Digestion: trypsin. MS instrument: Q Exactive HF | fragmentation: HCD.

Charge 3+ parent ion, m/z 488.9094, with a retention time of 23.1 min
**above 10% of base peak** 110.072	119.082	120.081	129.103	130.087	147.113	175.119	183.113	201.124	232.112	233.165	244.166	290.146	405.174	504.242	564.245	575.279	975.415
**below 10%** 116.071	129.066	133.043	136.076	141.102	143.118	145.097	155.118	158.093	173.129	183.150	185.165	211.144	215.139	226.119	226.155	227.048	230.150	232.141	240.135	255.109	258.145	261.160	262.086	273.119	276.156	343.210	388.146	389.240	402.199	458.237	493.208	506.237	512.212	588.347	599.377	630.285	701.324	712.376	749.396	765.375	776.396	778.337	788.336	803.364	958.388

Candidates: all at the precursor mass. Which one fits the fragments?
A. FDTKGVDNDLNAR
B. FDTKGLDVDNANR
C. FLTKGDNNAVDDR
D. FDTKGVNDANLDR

Final answer: C, FLTKGDNNAVDDR. Match counts for b and y ions: 1 for A, 2 for B, 9 for C and 2 for D.

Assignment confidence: almost certain
Labelled peaks:
120.081: F immonium
158.093: y1-NH3
175.119: y1
215.139: int. LT
230.150: int. TK
233.165: a2
261.160: b2
273.119: y2-NH3
290.146: y2
388.146: y3-NH3
402.199: int. TKGD
405.174: y3
504.242: y4
575.279: y5
776.396: b7
803.364: y7
958.388: y9-NH3
975.415: y9